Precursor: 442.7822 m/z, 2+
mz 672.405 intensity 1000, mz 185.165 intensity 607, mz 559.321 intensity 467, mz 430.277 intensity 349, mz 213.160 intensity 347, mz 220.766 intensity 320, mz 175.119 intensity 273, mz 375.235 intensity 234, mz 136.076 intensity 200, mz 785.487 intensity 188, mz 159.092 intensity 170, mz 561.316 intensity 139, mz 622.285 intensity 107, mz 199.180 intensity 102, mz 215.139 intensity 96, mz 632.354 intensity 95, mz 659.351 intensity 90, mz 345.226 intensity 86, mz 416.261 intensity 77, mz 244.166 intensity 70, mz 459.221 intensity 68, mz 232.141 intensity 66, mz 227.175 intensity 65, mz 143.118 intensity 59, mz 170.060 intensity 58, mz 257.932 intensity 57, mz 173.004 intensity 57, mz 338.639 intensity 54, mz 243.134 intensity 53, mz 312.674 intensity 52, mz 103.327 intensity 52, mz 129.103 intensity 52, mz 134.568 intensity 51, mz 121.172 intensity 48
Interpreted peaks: 175.12: y1 +R, 430.28: y4 +AAI, 559.32: y5 +E, 672.41: y6 +L, 785.49: y7 +L, 213.16: b2 +VL, 185.17: a2, 199.18: internal LL-CO, 215.14: internal LE-CO, 227.18: internal LL, 243.13: internal LE
Peptide: VLLEAAIR
Estimated confidence: very high, 99%
Runners-up: none
Modified residues: none
Elemental formula: C40H73N11O11
Monoisotopic mass: 883.5491 Da
Share of listed intensity explained: 61%
Cleavages seen: 5 of 7
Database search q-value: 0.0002
Organism: Homo sapiens
Order not shown by the fragments: A5-I7
Probable second peptide in the scan: KADGSYAAWLSR (3+), giving 375.24: y3, 459.22: b5, 561.32: y4, 622.29: b6, 632.35: y5

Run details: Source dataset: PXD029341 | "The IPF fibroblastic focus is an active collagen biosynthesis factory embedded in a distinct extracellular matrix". Sample organism: Homo sapiens. The sample: material: lung tissue, laser capture microdissected; clinical group: idiopathic pulmonary fibrosis. Digestion was done with trypsin. Measured on Q Exactive HF (HCD).